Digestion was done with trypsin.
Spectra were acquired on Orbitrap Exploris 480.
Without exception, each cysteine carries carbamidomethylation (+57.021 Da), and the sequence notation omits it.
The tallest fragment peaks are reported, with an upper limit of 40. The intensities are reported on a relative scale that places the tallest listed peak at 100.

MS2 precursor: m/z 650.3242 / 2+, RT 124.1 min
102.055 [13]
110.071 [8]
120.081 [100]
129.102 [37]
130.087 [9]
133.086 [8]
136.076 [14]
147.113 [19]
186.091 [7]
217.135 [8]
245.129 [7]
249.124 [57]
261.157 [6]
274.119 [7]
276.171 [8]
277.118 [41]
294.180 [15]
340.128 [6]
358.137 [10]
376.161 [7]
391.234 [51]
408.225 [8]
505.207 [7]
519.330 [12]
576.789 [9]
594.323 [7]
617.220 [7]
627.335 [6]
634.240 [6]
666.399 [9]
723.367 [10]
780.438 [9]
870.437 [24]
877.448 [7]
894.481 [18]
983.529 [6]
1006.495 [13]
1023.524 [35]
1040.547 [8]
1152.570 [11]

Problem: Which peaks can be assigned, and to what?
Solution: y1 +K at 147.113, y2 +F at 294.180, y3 +P at 391.234, y4 +K at 519.330, y5 +F at 666.399, y6 +N at 780.438, y7 +N at 894.481, y8 +E at 1023.524, y9 +E at 1152.570, y9^2 at 576.789, b2 +FE at 277.118, b5 +ENN at 634.240, y1-H2O at 129.102, y1-NH3 at 130.087, y2-H2O at 276.171, y7-NH3 at 877.448, y8-NH3 at 1006.495, b5-NH3 at 617.220, a2 at 249.124, int. PF-CO at 217.135, int. PF at 245.129, int. ENN-H2O at 340.128, int. ENN at 358.137, int. NNF at 376.161, int. ENNF at 505.207, E immonium at 102.055, F immonium at 120.081

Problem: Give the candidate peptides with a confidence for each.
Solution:
* FEENNFKPFK | secure, 99%

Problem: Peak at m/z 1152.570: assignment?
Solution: m/z 1152.570 is assigned as y9, that is, the last 9 residues (EENNFKPFK), charge 1+.

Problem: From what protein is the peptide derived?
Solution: Rotenone-insensitive NADH-ubiquinone oxidoreductase, mitochondrial (NDI1, P32340), residues 431 to 440.

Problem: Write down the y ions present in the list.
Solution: y1, y2, y3, y4, y5, y6, y7, y8 and y9.

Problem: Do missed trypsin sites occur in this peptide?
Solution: No.